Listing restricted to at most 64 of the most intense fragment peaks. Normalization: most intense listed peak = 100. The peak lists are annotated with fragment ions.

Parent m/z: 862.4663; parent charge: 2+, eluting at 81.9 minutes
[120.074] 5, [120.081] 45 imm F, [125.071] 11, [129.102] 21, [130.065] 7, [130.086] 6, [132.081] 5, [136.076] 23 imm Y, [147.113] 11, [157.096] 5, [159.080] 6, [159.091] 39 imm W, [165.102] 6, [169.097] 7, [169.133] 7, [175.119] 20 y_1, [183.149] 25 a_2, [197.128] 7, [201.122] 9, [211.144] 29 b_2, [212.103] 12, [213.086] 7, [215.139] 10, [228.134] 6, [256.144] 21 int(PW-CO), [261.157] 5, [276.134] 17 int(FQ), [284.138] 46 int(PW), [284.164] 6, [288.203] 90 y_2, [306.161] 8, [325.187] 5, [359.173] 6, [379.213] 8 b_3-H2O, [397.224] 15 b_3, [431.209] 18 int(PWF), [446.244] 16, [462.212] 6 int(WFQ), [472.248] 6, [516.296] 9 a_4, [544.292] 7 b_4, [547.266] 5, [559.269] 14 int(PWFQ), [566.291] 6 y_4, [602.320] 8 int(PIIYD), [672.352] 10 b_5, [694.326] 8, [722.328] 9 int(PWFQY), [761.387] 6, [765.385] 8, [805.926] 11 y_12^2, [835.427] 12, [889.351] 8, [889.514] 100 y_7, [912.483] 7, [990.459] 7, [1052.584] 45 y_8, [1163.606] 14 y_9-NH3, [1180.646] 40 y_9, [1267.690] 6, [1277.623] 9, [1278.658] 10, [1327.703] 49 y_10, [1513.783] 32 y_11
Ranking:
1. LPWFQYPIIYDIR, 0.99
Monoisotopic mass: 1722.9134 Da; Share of listed intensity explained: 73%; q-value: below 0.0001; Protein match: Prohibitin (LOC103510840, A0A1S3D3S4); Residues: 72-84; Protein's organism: Diaphorina citri; Precursor neutral mass: 1722.918 Da

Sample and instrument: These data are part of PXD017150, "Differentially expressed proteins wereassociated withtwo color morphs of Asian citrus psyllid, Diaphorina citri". This sample is of Diaphorina citri origin. Digestion was done with trypsin. The instrument was Q Exactive.